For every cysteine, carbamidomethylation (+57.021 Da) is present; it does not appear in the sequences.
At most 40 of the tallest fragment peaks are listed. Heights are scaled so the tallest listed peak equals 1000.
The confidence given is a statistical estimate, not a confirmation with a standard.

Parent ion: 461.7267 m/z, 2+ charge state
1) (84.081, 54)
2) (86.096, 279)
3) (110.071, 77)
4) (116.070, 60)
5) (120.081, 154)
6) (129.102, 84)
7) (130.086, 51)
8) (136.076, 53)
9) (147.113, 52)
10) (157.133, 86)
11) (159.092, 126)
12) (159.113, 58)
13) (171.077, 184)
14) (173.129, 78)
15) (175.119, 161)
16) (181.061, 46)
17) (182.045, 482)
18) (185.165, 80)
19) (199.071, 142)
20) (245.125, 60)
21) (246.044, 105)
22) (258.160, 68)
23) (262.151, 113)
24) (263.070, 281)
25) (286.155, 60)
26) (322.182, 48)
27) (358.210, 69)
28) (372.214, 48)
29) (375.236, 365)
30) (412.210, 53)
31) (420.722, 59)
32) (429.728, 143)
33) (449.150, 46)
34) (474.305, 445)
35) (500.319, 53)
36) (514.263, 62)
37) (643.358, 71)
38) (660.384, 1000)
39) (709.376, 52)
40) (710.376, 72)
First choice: DM[Oxidation]WVLSR
Confidence in the match: confident
Molecular formula: C40H63N11O12S; Error: +1.1 ppm; Explained intensity: 62%; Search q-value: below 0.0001; Observed mass: 921.439 Da
Fragment assignments: 660.384 is y5 | 474.305 is y4 | 375.236 is y3 | 263.070 is b2 | 86.096 is L/I immonium | 175.119 is y1 | 429.728 is p-CH4SO++ | 199.071 is b2-CH4SO | 159.092 is W immonium | 262.151 is y2 | 643.358 is y5-NH3 | 358.210 is y3-NH3 | 258.160 is WV-CO internal | 245.125 is y2-NH3 | 286.155 is WV internal | 322.182 is y5-NH3++ | 449.150 is b3

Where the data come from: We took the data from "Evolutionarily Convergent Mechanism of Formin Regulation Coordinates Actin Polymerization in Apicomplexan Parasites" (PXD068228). Source organism: Toxoplasma gondii ME49. Sample details: strain: ME49; extract: in-gel tryptic digest. The enzyme used for digestion was trypsin. For these measurements the instrument was Orbitrap Eclipse.